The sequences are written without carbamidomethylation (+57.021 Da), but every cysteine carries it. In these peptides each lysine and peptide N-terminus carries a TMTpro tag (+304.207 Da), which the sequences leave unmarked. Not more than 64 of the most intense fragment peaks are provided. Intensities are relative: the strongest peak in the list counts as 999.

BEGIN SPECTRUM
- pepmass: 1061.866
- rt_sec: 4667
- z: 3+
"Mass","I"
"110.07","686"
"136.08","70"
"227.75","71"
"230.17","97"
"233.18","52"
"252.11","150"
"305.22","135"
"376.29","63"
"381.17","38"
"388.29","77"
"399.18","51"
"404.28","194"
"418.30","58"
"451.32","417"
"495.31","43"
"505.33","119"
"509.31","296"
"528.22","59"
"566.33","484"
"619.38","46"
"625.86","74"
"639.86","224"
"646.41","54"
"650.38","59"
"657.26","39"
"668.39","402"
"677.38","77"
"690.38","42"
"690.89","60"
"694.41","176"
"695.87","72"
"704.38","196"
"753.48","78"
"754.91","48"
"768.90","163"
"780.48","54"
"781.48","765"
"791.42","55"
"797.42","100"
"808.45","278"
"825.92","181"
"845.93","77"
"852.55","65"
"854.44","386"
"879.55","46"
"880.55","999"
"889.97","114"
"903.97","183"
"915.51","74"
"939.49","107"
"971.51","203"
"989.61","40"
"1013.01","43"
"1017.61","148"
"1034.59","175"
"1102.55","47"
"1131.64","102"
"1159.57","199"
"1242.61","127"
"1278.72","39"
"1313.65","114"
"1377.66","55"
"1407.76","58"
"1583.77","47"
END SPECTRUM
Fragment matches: 451.32 = y(1), 694.41 = y(3), 808.45 = y(4), 971.51 = y(5), 1102.55 = y(6), 1159.57 = y(7), 1377.66 = y(9), 404.28 = b(1), 505.33 = b(2), 668.39 = b(3), 781.48 = b(4), 880.55 = b(5), 1017.61 = b(6), 509.31 = b(6)^2+, 1131.64 = b(7), 566.33 = b(7)^2+, 1278.72 = b(8), 639.86 = b(8)^2+, 1407.76 = b(9), 704.38 = b(9)^2+, 768.90 = b(10)^2+, 797.42 = b(11)^2+, 825.92 = b(12)^2+, 854.44 = b(13)^2+, 903.97 = b(14)^2+, 939.49 = b(15)^2+, 1013.01 = b(16)^2+, 677.38 = y(3)-NH3, 791.42 = y(4)-NH3, 1242.61 = y(8)-CH4SO, 1313.65 = y(9)-CH4SO, 1583.77 = y(13)-CH4SO, 650.38 = b(3)-H2O, 695.87 = b(9)-NH3^2+, 845.93 = b(13)-NH3^2+, 376.29 = a(1), 753.48 = a(4), 852.55 = a(5), 989.61 = a(6), 252.11 = HN internal, 399.18 = HNF internal, 528.22 = HNFE internal, 110.07 = imm(H), 136.08 = imm(Y), 305.22 = whole tag
Best candidate: VTYLVHNFEEGGGVAM[Oxidation]GMYNQDK (prob. 99%)
Modifications: oxidation on M16 | Chemical formula: C128[13C]14H217N31[15N]4O43S2 | Cleavages seen: 21 of 22 | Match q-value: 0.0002 | Organism: Homo sapiens | Precursor neutral mass: 3182.576 Da | Order taken from the database: Q21-D22

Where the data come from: Sampled organism(s): Homo sapiens. Experimental condition: material: cells. Digestion: trypsin. Precursors were fragmented using HCD.